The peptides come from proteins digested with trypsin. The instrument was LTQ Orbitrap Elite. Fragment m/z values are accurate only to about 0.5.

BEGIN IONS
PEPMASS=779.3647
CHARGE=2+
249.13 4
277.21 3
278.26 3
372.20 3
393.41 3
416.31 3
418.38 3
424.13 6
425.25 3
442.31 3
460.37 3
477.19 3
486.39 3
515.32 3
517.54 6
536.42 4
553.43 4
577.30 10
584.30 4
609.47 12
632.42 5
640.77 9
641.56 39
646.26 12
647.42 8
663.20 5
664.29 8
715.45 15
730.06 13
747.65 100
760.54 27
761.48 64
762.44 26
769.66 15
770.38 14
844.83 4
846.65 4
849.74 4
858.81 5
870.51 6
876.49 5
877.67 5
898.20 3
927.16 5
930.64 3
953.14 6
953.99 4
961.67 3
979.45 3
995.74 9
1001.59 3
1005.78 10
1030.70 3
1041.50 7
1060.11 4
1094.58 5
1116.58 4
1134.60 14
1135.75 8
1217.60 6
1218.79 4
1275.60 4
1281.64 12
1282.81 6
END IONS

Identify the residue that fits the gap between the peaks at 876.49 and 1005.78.
Gap of 129.29 observed, consistent with residue mass 129.04 for glutamate (E).

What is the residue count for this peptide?
A total of 12 residues.

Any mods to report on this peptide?
Yes, record oxidation on M3, a SILAC label on K11 and a SILAC label on K12.

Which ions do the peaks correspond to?
y4: 517.54
y5: 632.42
y6: 761.48
y7: 876.49
y8: 1005.78
y9: 1134.60
y10: 1281.64
y10²⁺: 641.56
b2: 277.21
b3: 424.13
b4: 553.43
b8: 1041.50
b10: 1275.60
y9-H2O: 1116.58
b5-H2O: 664.29
b9-H2O: 1094.58
a2: 249.13
p-H2O²⁺: 770.38
y6 isotope: 762.44
y9 isotope: 1135.75
y10 isotope: 1282.81

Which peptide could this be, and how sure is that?
YLM[Oxidation]EEDEDAYK[Label:2H(4)]K[Label:2H(4)]
Confidence: 0.99
Other contenders: -

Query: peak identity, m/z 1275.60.
That peak, m/z 1275.60, is b10: the first 10 residues (YLMEEDEDAY), charge 1+.

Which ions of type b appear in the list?
b2, b3, b4, b8 and b10.

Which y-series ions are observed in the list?
y4, y5, y6, y7, y8, y9 and y10.

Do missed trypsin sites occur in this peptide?
None.